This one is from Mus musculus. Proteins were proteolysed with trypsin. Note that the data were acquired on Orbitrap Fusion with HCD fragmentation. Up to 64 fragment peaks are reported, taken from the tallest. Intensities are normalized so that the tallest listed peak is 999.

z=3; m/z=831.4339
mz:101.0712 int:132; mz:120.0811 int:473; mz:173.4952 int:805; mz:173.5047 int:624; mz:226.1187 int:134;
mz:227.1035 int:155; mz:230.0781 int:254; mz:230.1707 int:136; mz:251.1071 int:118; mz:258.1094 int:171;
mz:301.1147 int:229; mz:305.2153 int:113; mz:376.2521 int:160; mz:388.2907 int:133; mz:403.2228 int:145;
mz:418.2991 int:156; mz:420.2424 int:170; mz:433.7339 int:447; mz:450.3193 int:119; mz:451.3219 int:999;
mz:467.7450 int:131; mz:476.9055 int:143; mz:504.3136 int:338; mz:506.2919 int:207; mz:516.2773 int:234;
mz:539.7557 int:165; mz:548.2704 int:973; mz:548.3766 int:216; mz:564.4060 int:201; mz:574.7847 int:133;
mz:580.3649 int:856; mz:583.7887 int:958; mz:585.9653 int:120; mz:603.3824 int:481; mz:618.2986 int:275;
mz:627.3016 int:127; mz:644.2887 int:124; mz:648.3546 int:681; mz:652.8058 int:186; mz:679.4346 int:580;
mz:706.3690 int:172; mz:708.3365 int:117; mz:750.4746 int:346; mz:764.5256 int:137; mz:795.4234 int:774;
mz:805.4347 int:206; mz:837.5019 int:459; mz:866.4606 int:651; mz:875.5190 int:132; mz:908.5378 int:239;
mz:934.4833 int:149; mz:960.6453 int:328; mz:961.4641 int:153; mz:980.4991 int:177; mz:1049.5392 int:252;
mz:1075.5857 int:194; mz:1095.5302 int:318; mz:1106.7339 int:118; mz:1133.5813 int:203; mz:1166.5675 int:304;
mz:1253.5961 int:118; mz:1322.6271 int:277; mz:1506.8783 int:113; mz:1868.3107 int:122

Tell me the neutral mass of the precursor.
2491.280 Da, from (m/z − 1.00728) × 3.

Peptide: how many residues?
Length: 18 residues.

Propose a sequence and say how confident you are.
1. [TMTpro]-DLDFANDASSMLASAVEK[TMTpro], 99%

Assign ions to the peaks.
451.3219: y1
580.3649: y2
795.4234: b4
648.3546: b3
866.4606: b5
679.4346: y3
120.0811: imm. F
837.5019: y5
750.4746: y4
1095.5302: b7
1166.5675: b8
1322.6271: b10-H2O
908.5378: y6
301.1147: internal AND
980.4991: b6
420.2424: b1
1253.5961: b9
305.2153: intact tag

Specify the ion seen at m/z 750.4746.
The peak at m/z 750.4746 is assigned to y4, which represents the last 4 residues (AVEK), charge 1+.

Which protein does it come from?
Inositol 1,4,5-trisphosphate-gated calcium channel ITPR3 (Itpr3, P70227), residues 441 to 458.

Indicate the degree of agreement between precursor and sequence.
m/z calculated: 831.4327. Resulting error: +1.5 ppm.